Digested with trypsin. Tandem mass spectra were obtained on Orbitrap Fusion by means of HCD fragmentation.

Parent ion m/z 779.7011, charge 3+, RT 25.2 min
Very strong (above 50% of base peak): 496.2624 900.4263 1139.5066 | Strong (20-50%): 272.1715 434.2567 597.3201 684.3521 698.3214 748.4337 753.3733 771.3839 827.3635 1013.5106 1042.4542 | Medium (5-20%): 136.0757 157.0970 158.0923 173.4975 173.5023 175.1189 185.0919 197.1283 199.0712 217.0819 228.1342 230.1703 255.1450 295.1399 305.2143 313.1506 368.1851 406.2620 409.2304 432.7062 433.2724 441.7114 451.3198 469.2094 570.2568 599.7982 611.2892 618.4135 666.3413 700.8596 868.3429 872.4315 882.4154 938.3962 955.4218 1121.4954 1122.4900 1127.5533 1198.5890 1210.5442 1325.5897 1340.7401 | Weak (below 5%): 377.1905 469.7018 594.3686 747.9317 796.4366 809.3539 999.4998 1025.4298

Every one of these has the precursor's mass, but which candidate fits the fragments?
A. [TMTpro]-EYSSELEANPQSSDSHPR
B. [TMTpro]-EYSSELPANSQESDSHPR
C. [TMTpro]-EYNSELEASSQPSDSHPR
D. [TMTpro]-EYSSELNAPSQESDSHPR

Chosen: D ([TMTpro]-EYSSELNAPSQESDSHPR). Matched b and y ions by option: 13 for A, 15 for B, 8 for C and 20 for D.

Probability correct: 0.99
Identified fragments:
900.4263 → b5
1139.5066 → y10
496.2624 → y4
272.1715 → y2
434.2567 → b1
684.3521 → b3
698.3214 → y6
753.3733 → b4-H2O
771.3839 → b4
597.3201 → b2
1042.4542 → y9
827.3635 → y7
1013.5106 → b6
1127.5533 → b7
570.2568 → y10^2
872.4315 → a5
882.4154 → b5-H2O
228.1342 → internal-LN
666.3413 → b3-H2O
199.0712 → internal-SE-H2O
955.4218 → y8
255.1450 → y2-NH3
175.1189 → y1
136.0757 → Imm-Y
305.2143 → intact tag
1122.4900 → y10-NH3
938.3962 → y8-NH3
1210.5442 → y11
406.2620 → a1
611.2892 → y5
409.2304 → y3
217.0819 → internal-SE
185.0919 → internal-PS
1198.5890 → b8
158.0923 → y1-NH3
469.2094 → y8-H2O^2
157.0970 → internal-PS-CO
295.1399 → internal-PSQ-H2O
313.1506 → internal-PSQ
1121.4954 → y10-H2O
469.7018 → y8-NH3^2
1025.4298 → y9-NH3
809.3539 → y7-H2O